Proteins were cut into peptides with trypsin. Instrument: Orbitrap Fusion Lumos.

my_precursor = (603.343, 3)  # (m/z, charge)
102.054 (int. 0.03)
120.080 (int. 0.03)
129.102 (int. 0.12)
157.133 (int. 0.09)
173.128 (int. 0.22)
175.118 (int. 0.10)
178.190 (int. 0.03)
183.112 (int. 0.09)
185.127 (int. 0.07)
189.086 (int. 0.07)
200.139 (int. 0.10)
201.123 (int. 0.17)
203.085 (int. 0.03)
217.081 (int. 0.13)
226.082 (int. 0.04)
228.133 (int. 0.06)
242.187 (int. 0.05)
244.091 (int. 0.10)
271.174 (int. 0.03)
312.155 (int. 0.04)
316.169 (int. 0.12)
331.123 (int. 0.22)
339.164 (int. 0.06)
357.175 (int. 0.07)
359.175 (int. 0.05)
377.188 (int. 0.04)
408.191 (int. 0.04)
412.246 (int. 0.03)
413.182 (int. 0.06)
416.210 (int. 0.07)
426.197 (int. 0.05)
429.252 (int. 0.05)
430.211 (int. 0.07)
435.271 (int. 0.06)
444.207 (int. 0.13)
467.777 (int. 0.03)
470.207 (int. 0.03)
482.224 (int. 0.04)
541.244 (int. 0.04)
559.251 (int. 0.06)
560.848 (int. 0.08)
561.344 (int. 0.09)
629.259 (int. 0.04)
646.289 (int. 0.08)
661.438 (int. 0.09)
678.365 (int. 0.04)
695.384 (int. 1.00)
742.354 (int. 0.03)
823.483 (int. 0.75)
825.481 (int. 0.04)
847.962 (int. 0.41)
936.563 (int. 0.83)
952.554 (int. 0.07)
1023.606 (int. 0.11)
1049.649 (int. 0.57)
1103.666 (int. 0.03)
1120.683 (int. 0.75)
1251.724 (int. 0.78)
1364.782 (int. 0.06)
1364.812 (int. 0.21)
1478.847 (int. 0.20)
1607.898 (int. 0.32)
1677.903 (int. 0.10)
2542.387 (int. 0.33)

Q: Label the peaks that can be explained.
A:
175.12: y1+ +R
435.27: y3+ +FL
695.38: y5+ +PY
823.48: y6+ +K
412.25: y6++
936.56: y7+ +I
1049.65: y8+ +I
1120.68: y9+ +A
560.85: y9++
1251.72: y10+ +M
1364.81: y11+ +L
1478.85: y12+ +N
1607.90: y13+ +E
847.96: y14++ +S
201.12: b2+ +IS
444.21: b4+ +EN
271.17: y2-NH3+
678.37: y5-NH3+
1103.67: y9-NH3+
1677.90: y14-NH3+
183.11: b2-H2O+
312.16: b3-H2O+
426.20: b4-H2O+
173.13: a2+
416.21: a4+
157.13: int. AI-CO
185.13: int. AI
189.09: int. SE-CO
200.14: int. NL-CO
203.09: int. MA
217.08: int. SE
226.08: int. EN-H2O
228.13: int. NL
242.19: int. IK
244.09: int. EN
316.17: int. LMA
331.12: int. SEN
339.16: int. ENL-H2O
357.18: int. ENL
359.18: int. NLM
408.19: int. PYF
429.25: int. LMAI
430.21: int. NLMA
102.05: Imm-E
120.08: Imm-F

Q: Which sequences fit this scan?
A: {"ISENLMAIIKPYFLR": "almost certain, 99%"}